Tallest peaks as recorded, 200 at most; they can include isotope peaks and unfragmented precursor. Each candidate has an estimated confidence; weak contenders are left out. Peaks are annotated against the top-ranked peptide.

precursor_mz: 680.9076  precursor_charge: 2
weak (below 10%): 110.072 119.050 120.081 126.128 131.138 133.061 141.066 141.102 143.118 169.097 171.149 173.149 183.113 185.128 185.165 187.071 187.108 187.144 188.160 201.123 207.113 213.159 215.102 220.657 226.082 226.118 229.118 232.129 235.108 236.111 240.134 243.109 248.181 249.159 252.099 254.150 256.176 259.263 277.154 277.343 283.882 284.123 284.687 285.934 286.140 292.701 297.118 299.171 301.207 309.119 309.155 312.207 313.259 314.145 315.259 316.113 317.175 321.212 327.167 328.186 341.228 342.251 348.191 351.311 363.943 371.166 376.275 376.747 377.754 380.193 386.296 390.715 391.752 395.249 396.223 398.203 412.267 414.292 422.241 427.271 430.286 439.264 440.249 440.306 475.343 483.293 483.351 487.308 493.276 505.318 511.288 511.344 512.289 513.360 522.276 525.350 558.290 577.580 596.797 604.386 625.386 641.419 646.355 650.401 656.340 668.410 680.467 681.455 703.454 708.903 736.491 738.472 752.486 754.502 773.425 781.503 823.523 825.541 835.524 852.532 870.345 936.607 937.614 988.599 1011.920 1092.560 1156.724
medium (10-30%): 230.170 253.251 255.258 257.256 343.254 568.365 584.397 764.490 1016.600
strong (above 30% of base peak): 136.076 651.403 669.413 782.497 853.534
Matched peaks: [(133.061, "y1"), (232.129, "y2"), (343.254, "b1"), (440.306, "b2"), (511.344, "b3"), (568.365, "b4"), (669.413, "b5"), (782.497, "b6"), (853.534, "b7"), (1016.600, "b8"), (215.102, "y2-NH3"), (328.186, "y3-NH3"), (651.403, "b5-H2O"), (764.490, "b6-H2O"), (835.524, "b7-H2O"), (315.259, "a1"), (483.351, "a3"), (641.419, "a5"), (754.502, "a6"), (825.541, "a7"), (988.599, "a8"), (141.102, "int(PA-CO)"), (169.097, "int(PA)"), (185.128, "int(IA)"), (185.165, "int(LV-CO)"), (207.113, "int(AY-CO)"), (213.159, "int(LV)"), (226.118, "int(PAG)"), (235.108, "int(AY)"), (249.159, "int(YL-CO)"), (277.154, "int(YL)"), (327.167, "int(PAGT)"), (348.191, "int(IAY)"), (440.249, "int(PAGTI)"), (511.288, "int(PAGTIA)"), (136.076, "Y immonium"), (230.170, "tag ion"), (126.128, "tag reporter"), (131.138, "tag reporter"), (236.111, "int(AY)+i"), (512.289, "int(PAGTIA)+i")]
Leading candidate: [TMT6plex]-LPAGTIAYLVN
Chance of being right: 0.99
PTMs: a TMT 6/10/11-plex tag on the N-terminus | Molecular formula: C61[13C]4H106N13[15N]O17 | Calculated mass: 1359.7965 Da | Mass error: +3.1 ppm | Backbone bonds with an ion: 10 of 10 | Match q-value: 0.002 | Precursor neutral mass: 1359.801 Da | Specificity: one end was not made by the enzyme | Residues the ladder does not order: none

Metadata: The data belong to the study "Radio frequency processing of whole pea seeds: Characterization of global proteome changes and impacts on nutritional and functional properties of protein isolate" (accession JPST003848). Material from Lathyrus oleraceus subsp. oleraceus was analysed. Yellow pea seeds were treated with radio frequency processing and the protein isolate was analysed by TMT-labelled global proteomics. Runs are fractions of two TMT plexes; the mixed conditions are labelled within each run. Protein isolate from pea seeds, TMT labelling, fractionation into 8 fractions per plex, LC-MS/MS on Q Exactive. Experimental condition: material: seed protein isolate. The digesting enzyme was trypsin. Data acquired on Q Exactive.